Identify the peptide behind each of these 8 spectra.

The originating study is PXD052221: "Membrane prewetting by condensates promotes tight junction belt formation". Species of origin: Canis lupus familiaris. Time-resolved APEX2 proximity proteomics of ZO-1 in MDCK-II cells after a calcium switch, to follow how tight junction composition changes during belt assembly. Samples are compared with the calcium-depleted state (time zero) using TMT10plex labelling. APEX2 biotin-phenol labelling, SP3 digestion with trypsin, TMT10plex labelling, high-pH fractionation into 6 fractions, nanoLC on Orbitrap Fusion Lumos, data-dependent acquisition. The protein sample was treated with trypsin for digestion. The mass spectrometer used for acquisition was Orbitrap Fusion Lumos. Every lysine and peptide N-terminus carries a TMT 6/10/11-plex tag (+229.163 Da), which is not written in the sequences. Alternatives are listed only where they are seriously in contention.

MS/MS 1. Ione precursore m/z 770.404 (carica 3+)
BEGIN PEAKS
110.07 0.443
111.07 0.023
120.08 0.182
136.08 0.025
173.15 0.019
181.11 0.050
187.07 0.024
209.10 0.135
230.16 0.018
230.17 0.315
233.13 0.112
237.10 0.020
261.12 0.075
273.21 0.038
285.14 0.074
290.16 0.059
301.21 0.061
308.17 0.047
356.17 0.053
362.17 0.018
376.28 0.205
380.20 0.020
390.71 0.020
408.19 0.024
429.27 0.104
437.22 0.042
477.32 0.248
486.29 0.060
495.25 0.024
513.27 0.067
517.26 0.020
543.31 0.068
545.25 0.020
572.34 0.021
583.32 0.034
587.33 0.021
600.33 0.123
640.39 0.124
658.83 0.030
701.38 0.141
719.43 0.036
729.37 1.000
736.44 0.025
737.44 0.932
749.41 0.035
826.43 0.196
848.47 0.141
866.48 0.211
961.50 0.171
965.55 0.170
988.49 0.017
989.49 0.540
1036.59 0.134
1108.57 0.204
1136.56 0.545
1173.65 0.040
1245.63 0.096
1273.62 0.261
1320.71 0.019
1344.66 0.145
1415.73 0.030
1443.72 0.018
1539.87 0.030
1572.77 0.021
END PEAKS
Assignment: AQGGGEPYFHAVEPYTK (confidence 0.99)
Bonds covered: 16 of 16; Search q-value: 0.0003; Precursor neutral mass: 2308.190 Da; Residues the ladder does not order: none
Ions assigned:
BEGIN PEAKS
110.07 0.443 (imm(H))
111.07 0.023 (imm(H) iso1)
120.08 0.182 (imm(F))
136.08 0.025 (imm(Y))
173.15 0.019 (unknown)
181.11 0.050 (int. HA-CO)
187.07 0.024 (int. GE)
209.10 0.135 (int. HA)
230.16 0.018 (y2-H2O++)
230.17 0.315 (cleaved tag)
233.13 0.112 (int. PY-CO)
237.10 0.020 (unknown)
261.12 0.075 (int. PY)
273.21 0.038 (a1)
285.14 0.074 (int. FH)
290.16 0.059 (unknown)
301.21 0.061 (b1)
308.17 0.047 (int. HAV)
356.17 0.053 (int. FHA)
362.17 0.018 (int. PYT)
376.28 0.205 (y1)
380.20 0.020 (unknown)
390.71 0.020 (unknown)
408.19 0.024 (int. PYF)
429.27 0.104 (b2)
437.22 0.042 (int. HAVE)
477.32 0.248 (y2)
486.29 0.060 (b3)
495.25 0.024 (unknown)
513.27 0.067 (unknown)
517.26 0.020 (unknown)
543.31 0.068 (b4)
545.25 0.020 (int. PYFH)
572.34 0.021 (a5)
583.32 0.034 (unknown)
587.33 0.021 (y8++)
600.33 0.123 (b5)
640.39 0.124 (y3)
658.83 0.030 (unknown)
701.38 0.141 (a6)
719.43 0.036 (y4-H2O)
729.37 1.000 (b6)
736.44 0.025 (unknown)
737.44 0.932 (y4)
749.41 0.035 (unknown)
826.43 0.196 (b7)
848.47 0.141 (y5-H2O)
866.48 0.211 (y5)
961.50 0.171 (a8)
965.55 0.170 (y6)
988.49 0.017 (unknown)
989.49 0.540 (b8)
1036.59 0.134 (y7)
1108.57 0.204 (a9)
1136.56 0.545 (b9)
1173.65 0.040 (y8)
1245.63 0.096 (a10)
1273.62 0.261 (b10)
1320.71 0.019 (y9)
1344.66 0.145 (b11)
1415.73 0.030 (a12)
1443.72 0.018 (b12)
1539.87 0.030 (unknown)
1572.77 0.021 (b13)
END PEAKS

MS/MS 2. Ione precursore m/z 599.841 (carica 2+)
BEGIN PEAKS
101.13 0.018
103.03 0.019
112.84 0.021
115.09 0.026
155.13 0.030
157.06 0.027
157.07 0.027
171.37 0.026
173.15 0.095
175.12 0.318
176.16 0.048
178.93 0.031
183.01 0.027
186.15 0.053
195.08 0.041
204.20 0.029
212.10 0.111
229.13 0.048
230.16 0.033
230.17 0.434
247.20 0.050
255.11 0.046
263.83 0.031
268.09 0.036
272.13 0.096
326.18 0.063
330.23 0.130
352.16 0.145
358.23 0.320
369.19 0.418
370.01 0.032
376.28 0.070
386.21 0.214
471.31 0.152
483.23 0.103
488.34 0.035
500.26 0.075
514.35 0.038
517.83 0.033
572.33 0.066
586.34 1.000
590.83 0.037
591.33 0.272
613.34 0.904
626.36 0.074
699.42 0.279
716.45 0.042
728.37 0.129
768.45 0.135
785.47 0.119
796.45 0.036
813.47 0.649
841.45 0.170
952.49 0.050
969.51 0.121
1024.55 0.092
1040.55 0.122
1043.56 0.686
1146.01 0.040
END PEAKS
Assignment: QLDLNPNR (confidence 0.99)
Bonds covered: 6 of 7; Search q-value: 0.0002; Precursor neutral mass: 1197.667 Da; Residues the ladder does not order: P6-N7
Ions assigned:
BEGIN PEAKS
101.13 0.018 (unknown)
103.03 0.019 (unknown)
112.84 0.021 (unknown)
115.09 0.026 (unknown)
155.13 0.030 (unknown)
157.06 0.027 (unknown)
157.07 0.027 (unknown)
171.37 0.026 (unknown)
173.15 0.095 (unknown)
175.12 0.318 (y1)
176.16 0.048 (unknown)
178.93 0.031 (unknown)
183.01 0.027 (unknown)
186.15 0.053 (unknown)
195.08 0.041 (unknown)
204.20 0.029 (unknown)
212.10 0.111 (int. NP)
229.13 0.048 (unknown)
230.16 0.033 (unknown)
230.17 0.434 (cleaved tag)
247.20 0.050 (unknown)
255.11 0.046 (unknown)
263.83 0.031 (unknown)
268.09 0.036 (unknown)
272.13 0.096 (y2-NH3)
326.18 0.063 (unknown)
330.23 0.130 (a1)
352.16 0.145 (unknown)
358.23 0.320 (b1)
369.19 0.418 (y3-NH3)
370.01 0.032 (unknown)
376.28 0.070 (unknown)
386.21 0.214 (y3)
471.31 0.152 (b2)
483.23 0.103 (y4-NH3)
488.34 0.035 (unknown)
500.26 0.075 (y4)
514.35 0.038 (unknown)
517.83 0.033 (unknown)
572.33 0.066 (unknown)
586.34 1.000 (b3)
590.83 0.037 (precursor-H2O++)
591.33 0.272 (precursor-NH3++)
613.34 0.904 (y5)
626.36 0.074 (unknown)
699.42 0.279 (b4)
716.45 0.042 (unknown)
728.37 0.129 (y6)
768.45 0.135 (unknown)
785.47 0.119 (a5)
796.45 0.036 (b5-NH3)
813.47 0.649 (b5)
841.45 0.170 (y7)
952.49 0.050 (unknown)
969.51 0.121 (unknown)
1024.55 0.092 (unknown)
1040.55 0.122 (unknown)
1043.56 0.686 (unknown)
1146.01 0.040 (unknown)
END PEAKS

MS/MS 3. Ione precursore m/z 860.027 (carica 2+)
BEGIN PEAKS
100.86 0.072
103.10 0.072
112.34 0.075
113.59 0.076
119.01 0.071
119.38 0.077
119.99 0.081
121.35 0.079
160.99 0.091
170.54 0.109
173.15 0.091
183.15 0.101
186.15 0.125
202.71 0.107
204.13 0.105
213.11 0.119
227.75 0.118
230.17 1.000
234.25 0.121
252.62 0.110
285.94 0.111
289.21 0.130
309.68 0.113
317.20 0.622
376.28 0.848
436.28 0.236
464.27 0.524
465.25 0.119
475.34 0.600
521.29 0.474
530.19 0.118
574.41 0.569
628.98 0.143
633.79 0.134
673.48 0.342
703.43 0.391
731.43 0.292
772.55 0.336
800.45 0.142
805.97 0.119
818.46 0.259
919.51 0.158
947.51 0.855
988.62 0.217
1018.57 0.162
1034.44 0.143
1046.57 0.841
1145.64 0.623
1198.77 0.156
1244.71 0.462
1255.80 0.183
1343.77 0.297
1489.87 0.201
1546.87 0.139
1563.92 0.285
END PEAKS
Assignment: SFGPISEVVVVK (confidence 0.99)
Bonds covered: 10 of 11; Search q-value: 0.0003; Precursor neutral mass: 1718.039 Da; Residues the ladder does not order: P4-I5
Ions assigned:
BEGIN PEAKS
100.86 0.072 (unknown)
103.10 0.072 (unknown)
112.34 0.075 (unknown)
113.59 0.076 (unknown)
119.01 0.071 (unknown)
119.38 0.077 (unknown)
119.99 0.081 (unknown)
121.35 0.079 (unknown)
160.99 0.091 (unknown)
170.54 0.109 (unknown)
173.15 0.091 (unknown)
183.15 0.101 (unknown)
186.15 0.125 (unknown)
202.71 0.107 (unknown)
204.13 0.105 (unknown)
213.11 0.119 (unknown)
227.75 0.118 (unknown)
230.17 1.000 (cleaved tag)
234.25 0.121 (unknown)
252.62 0.110 (unknown)
285.94 0.111 (unknown)
289.21 0.130 (a1)
309.68 0.113 (unknown)
317.20 0.622 (b1)
376.28 0.848 (y1)
436.28 0.236 (a2)
464.27 0.524 (b2)
465.25 0.119 (unknown)
475.34 0.600 (y2)
521.29 0.474 (b3)
530.19 0.118 (unknown)
574.41 0.569 (y3)
628.98 0.143 (unknown)
633.79 0.134 (unknown)
673.48 0.342 (y4)
703.43 0.391 (a5)
731.43 0.292 (b5)
772.55 0.336 (y5)
800.45 0.142 (b6-H2O)
805.97 0.119 (unknown)
818.46 0.259 (b6)
919.51 0.158 (a7)
947.51 0.855 (b7)
988.62 0.217 (y7)
1018.57 0.162 (a8)
1034.44 0.143 (unknown)
1046.57 0.841 (b8)
1145.64 0.623 (b9)
1198.77 0.156 (y9)
1244.71 0.462 (b10)
1255.80 0.183 (unknown)
1343.77 0.297 (b11)
1489.87 0.201 (unknown)
1546.87 0.139 (unknown)
1563.92 0.285 (unknown)
END PEAKS

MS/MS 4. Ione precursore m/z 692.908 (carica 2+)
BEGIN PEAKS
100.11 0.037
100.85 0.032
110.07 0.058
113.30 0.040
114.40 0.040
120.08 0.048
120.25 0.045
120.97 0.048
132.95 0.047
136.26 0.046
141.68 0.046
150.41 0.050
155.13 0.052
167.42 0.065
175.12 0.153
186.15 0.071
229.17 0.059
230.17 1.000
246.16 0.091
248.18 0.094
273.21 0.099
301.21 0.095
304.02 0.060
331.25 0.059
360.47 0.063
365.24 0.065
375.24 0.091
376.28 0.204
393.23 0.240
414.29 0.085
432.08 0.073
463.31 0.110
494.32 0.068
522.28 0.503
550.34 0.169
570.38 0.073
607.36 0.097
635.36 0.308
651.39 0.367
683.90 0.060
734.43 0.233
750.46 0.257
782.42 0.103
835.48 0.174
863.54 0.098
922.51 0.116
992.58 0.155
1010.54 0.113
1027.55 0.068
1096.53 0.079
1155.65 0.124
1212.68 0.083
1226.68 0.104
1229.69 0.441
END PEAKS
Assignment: YELVTSSK (confidence 0.99)
Bonds covered: 7 of 7; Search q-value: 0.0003; Precursor neutral mass: 1383.801 Da; Residues the ladder does not order: none
Ions assigned:
BEGIN PEAKS
100.11 0.037 (unknown)
100.85 0.032 (unknown)
110.07 0.058 (unknown)
113.30 0.040 (unknown)
114.40 0.040 (unknown)
120.08 0.048 (unknown)
120.25 0.045 (unknown)
120.97 0.048 (unknown)
132.95 0.047 (unknown)
136.26 0.046 (unknown)
141.68 0.046 (unknown)
150.41 0.050 (unknown)
155.13 0.052 (unknown)
167.42 0.065 (unknown)
175.12 0.153 (unknown)
186.15 0.071 (unknown)
229.17 0.059 (unknown)
230.17 1.000 (cleaved tag)
246.16 0.091 (unknown)
248.18 0.094 (unknown)
273.21 0.099 (unknown)
301.21 0.095 (unknown)
304.02 0.060 (unknown)
331.25 0.059 (unknown)
360.47 0.063 (unknown)
365.24 0.065 (a1)
375.24 0.091 (unknown)
376.28 0.204 (y1)
393.23 0.240 (b1)
414.29 0.085 (unknown)
432.08 0.073 (unknown)
463.31 0.110 (y2)
494.32 0.068 (unknown)
522.28 0.503 (b2)
550.34 0.169 (y3)
570.38 0.073 (unknown)
607.36 0.097 (a3)
635.36 0.308 (b3)
651.39 0.367 (y4)
683.90 0.060 (precursor-H2O++)
734.43 0.233 (b4)
750.46 0.257 (y5)
782.42 0.103 (unknown)
835.48 0.174 (b5)
863.54 0.098 (y6)
922.51 0.116 (b6)
992.58 0.155 (y7)
1010.54 0.113 (unknown)
1027.55 0.068 (unknown)
1096.53 0.079 (unknown)
1155.65 0.124 (unknown)
1212.68 0.083 (unknown)
1226.68 0.104 (unknown)
1229.69 0.441 (unknown)
END PEAKS

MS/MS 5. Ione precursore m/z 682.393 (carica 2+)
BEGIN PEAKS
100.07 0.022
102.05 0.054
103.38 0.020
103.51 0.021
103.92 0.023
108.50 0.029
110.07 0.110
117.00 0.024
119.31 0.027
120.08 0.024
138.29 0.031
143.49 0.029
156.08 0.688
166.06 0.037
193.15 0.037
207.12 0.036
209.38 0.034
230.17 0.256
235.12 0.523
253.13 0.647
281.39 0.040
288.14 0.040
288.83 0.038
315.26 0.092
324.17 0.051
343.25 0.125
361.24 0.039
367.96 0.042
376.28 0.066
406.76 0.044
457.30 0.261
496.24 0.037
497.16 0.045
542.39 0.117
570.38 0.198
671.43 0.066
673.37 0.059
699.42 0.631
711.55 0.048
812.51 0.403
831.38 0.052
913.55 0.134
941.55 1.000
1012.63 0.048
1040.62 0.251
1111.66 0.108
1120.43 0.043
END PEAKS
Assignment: LNIELEVAPH (confidence 0.99)
Bonds covered: 9 of 9; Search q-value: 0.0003; Precursor neutral mass: 1362.771 Da; Residues the ladder does not order: none
Ions assigned:
BEGIN PEAKS
100.07 0.022 (unknown)
102.05 0.054 (imm(E))
103.38 0.020 (unknown)
103.51 0.021 (unknown)
103.92 0.023 (unknown)
108.50 0.029 (unknown)
110.07 0.110 (imm(H))
117.00 0.024 (unknown)
119.31 0.027 (unknown)
120.08 0.024 (unknown)
138.29 0.031 (unknown)
143.49 0.029 (unknown)
156.08 0.688 (y1)
166.06 0.037 (unknown)
193.15 0.037 (unknown)
207.12 0.036 (unknown)
209.38 0.034 (unknown)
230.17 0.256 (cleaved tag)
235.12 0.523 (y2-H2O)
253.13 0.647 (y2)
281.39 0.040 (unknown)
288.14 0.040 (unknown)
288.83 0.038 (unknown)
315.26 0.092 (a1)
324.17 0.051 (y3)
343.25 0.125 (b1)
361.24 0.039 (unknown)
367.96 0.042 (unknown)
376.28 0.066 (unknown)
406.76 0.044 (unknown)
457.30 0.261 (b2)
496.24 0.037 (unknown)
497.16 0.045 (unknown)
542.39 0.117 (a3)
570.38 0.198 (b3)
671.43 0.066 (a4)
673.37 0.059 (unknown)
699.42 0.631 (b4)
711.55 0.048 (unknown)
812.51 0.403 (b5)
831.38 0.052 (unknown)
913.55 0.134 (a6)
941.55 1.000 (b6)
1012.63 0.048 (a7)
1040.62 0.251 (b7)
1111.66 0.108 (b8)
1120.43 0.043 (unknown)
END PEAKS

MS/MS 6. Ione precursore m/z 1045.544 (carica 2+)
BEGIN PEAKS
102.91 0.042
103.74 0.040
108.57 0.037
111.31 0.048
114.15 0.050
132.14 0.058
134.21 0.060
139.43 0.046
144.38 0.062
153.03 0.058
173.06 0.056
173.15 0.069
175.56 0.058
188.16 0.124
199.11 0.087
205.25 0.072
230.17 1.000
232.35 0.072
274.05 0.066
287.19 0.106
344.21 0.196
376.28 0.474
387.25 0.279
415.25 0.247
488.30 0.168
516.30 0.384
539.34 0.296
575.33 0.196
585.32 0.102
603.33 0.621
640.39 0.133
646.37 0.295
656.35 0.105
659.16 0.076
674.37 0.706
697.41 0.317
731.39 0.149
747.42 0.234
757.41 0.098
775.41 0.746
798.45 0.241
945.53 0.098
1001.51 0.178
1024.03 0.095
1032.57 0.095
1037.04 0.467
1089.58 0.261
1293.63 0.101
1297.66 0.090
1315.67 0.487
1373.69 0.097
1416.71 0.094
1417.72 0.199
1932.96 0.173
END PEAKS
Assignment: GGATSATPEGSFTGTYK (confidence 0.99)
Bonds covered: 14 of 16; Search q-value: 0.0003; Precursor neutral mass: 2089.073 Da; Residues the ladder does not order: P8-E9, G10-S11
Ions assigned:
BEGIN PEAKS
102.91 0.042 (unknown)
103.74 0.040 (unknown)
108.57 0.037 (unknown)
111.31 0.048 (unknown)
114.15 0.050 (unknown)
132.14 0.058 (unknown)
134.21 0.060 (unknown)
139.43 0.046 (unknown)
144.38 0.062 (unknown)
153.03 0.058 (unknown)
173.06 0.056 (unknown)
173.15 0.069 (unknown)
175.56 0.058 (unknown)
188.16 0.124 (unknown)
199.11 0.087 (int. TP)
205.25 0.072 (unknown)
230.17 1.000 (cleaved tag)
232.35 0.072 (unknown)
274.05 0.066 (unknown)
287.19 0.106 (b1)
344.21 0.196 (b2)
376.28 0.474 (y1)
387.25 0.279 (a3)
415.25 0.247 (b3)
488.30 0.168 (a4)
516.30 0.384 (b4)
539.34 0.296 (y2)
575.33 0.196 (a5)
585.32 0.102 (b5-H2O)
603.33 0.621 (b5)
640.39 0.133 (y3)
646.37 0.295 (a6)
656.35 0.105 (b6-H2O)
659.16 0.076 (unknown)
674.37 0.706 (b6)
697.41 0.317 (y4)
731.39 0.149 (unknown)
747.42 0.234 (a7)
757.41 0.098 (b7-H2O)
775.41 0.746 (b7)
798.45 0.241 (y5)
945.53 0.098 (y6)
1001.51 0.178 (b9)
1024.03 0.095 (unknown)
1032.57 0.095 (unknown)
1037.04 0.467 (unknown)
1089.58 0.261 (y8)
1293.63 0.101 (unknown)
1297.66 0.090 (y10-H2O)
1315.67 0.487 (y10)
1373.69 0.097 (unknown)
1416.71 0.094 (y11)
1417.72 0.199 (unknown)
1932.96 0.173 (unknown)
END PEAKS

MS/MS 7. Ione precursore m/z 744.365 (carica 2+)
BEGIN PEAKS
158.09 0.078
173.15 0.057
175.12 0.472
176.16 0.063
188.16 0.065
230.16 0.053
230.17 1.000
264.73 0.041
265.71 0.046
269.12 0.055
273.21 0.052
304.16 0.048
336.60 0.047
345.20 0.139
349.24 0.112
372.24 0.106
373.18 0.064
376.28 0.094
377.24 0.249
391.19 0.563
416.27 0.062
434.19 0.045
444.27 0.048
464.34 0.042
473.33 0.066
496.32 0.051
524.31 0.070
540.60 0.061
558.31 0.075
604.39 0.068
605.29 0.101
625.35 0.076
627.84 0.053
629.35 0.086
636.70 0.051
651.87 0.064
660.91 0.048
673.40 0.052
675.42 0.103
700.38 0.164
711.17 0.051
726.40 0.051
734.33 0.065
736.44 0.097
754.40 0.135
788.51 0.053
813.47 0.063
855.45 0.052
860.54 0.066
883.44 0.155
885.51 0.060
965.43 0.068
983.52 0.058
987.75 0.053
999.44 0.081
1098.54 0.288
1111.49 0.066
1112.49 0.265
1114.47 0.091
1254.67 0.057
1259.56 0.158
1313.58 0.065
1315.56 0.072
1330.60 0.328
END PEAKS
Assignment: FFTEEVDSER (confidence 0.99)
Bonds covered: 8 of 9; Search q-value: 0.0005; Precursor neutral mass: 1486.715 Da; Residues the ladder does not order: V6-D7
Ions assigned:
BEGIN PEAKS
158.09 0.078 (y1-NH3)
173.15 0.057 (unknown)
175.12 0.472 (y1)
176.16 0.063 (unknown)
188.16 0.065 (unknown)
230.16 0.053 (unknown)
230.17 1.000 (cleaved tag)
264.73 0.041 (unknown)
265.71 0.046 (unknown)
269.12 0.055 (unknown)
273.21 0.052 (unknown)
304.16 0.048 (y2)
336.60 0.047 (unknown)
345.20 0.139 (unknown)
349.24 0.112 (a1)
372.24 0.106 (unknown)
373.18 0.064 (y3-H2O)
376.28 0.094 (unknown)
377.24 0.249 (b1)
391.19 0.563 (y3)
416.27 0.062 (unknown)
434.19 0.045 (unknown)
444.27 0.048 (unknown)
464.34 0.042 (unknown)
473.33 0.066 (unknown)
496.32 0.051 (a2)
524.31 0.070 (b2)
540.60 0.061 (unknown)
558.31 0.075 (unknown)
604.39 0.068 (unknown)
605.29 0.101 (y5)
625.35 0.076 (b3)
627.84 0.053 (unknown)
629.35 0.086 (unknown)
636.70 0.051 (unknown)
651.87 0.064 (unknown)
660.91 0.048 (unknown)
673.40 0.052 (unknown)
675.42 0.103 (unknown)
700.38 0.164 (unknown)
711.17 0.051 (unknown)
726.40 0.051 (a4)
734.33 0.065 (y6)
736.44 0.097 (unknown)
754.40 0.135 (b4)
788.51 0.053 (unknown)
813.47 0.063 (unknown)
855.45 0.052 (a5)
860.54 0.066 (unknown)
883.44 0.155 (b5)
885.51 0.060 (unknown)
965.43 0.068 (unknown)
983.52 0.058 (unknown)
987.75 0.053 (unknown)
999.44 0.081 (unknown)
1098.54 0.288 (unknown)
1111.49 0.066 (y9)
1112.49 0.265 (unknown)
1114.47 0.091 (unknown)
1254.67 0.057 (unknown)
1259.56 0.158 (unknown)
1313.58 0.065 (unknown)
1315.56 0.072 (unknown)
1330.60 0.328 (unknown)
END PEAKS

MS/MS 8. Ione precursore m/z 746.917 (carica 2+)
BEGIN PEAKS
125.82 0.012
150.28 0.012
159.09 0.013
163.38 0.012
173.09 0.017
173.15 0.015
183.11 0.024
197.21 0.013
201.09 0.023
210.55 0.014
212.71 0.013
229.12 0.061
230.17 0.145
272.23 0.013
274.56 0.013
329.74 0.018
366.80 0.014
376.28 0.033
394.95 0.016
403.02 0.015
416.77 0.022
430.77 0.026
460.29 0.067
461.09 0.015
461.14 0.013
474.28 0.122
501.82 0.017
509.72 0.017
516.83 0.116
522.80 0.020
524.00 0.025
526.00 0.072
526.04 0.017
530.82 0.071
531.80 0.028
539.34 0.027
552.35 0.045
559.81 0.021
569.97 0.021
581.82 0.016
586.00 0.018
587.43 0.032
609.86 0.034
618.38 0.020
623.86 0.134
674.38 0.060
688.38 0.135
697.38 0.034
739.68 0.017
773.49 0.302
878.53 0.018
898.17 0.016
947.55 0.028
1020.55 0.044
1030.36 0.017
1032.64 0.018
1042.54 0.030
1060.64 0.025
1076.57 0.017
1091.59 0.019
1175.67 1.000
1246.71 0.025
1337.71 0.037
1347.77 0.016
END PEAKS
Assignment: KADSSLDAEV (confidence 0.98)
Bonds covered: 7 of 9; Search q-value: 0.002; Precursor neutral mass: 1491.819 Da; Residues the ladder does not order: A2-D3
Ions assigned:
BEGIN PEAKS
125.82 0.012 (unknown)
150.28 0.012 (unknown)
159.09 0.013 (unknown)
163.38 0.012 (unknown)
173.09 0.017 (int. AE-CO)
173.15 0.015 (unknown)
183.11 0.024 (unknown)
197.21 0.013 (unknown)
201.09 0.023 (int. AE)
210.55 0.014 (unknown)
212.71 0.013 (unknown)
229.12 0.061 (y2-H2O)
230.17 0.145 (cleaved tag)
272.23 0.013 (unknown)
274.56 0.013 (unknown)
329.74 0.018 (unknown)
366.80 0.014 (unknown)
376.28 0.033 (unknown)
394.95 0.016 (unknown)
403.02 0.015 (unknown)
416.77 0.022 (unknown)
430.77 0.026 (unknown)
460.29 0.067 (unknown)
461.09 0.015 (unknown)
461.14 0.013 (unknown)
474.28 0.122 (b5++)
501.82 0.017 (unknown)
509.72 0.017 (unknown)
516.83 0.116 (unknown)
522.80 0.020 (unknown)
524.00 0.025 (unknown)
526.00 0.072 (unknown)
526.04 0.017 (unknown)
530.82 0.071 (b6++)
531.80 0.028 (unknown)
539.34 0.027 (unknown)
552.35 0.045 (unknown)
559.81 0.021 (unknown)
569.97 0.021 (unknown)
581.82 0.016 (unknown)
586.00 0.018 (unknown)
587.43 0.032 (b1)
609.86 0.034 (unknown)
618.38 0.020 (unknown)
623.86 0.134 (b8++)
674.38 0.060 (unknown)
688.38 0.135 (b9++)
697.38 0.034 (unknown)
739.68 0.017 (unknown)
773.49 0.302 (b3)
878.53 0.018 (unknown)
898.17 0.016 (unknown)
947.55 0.028 (b5)
1020.55 0.044 (unknown)
1030.36 0.017 (unknown)
1032.64 0.018 (unknown)
1042.54 0.030 (unknown)
1060.64 0.025 (b6)
1076.57 0.017 (unknown)
1091.59 0.019 (unknown)
1175.67 1.000 (b7)
1246.71 0.025 (b8)
1337.71 0.037 (unknown)
1347.77 0.016 (unknown)
END PEAKS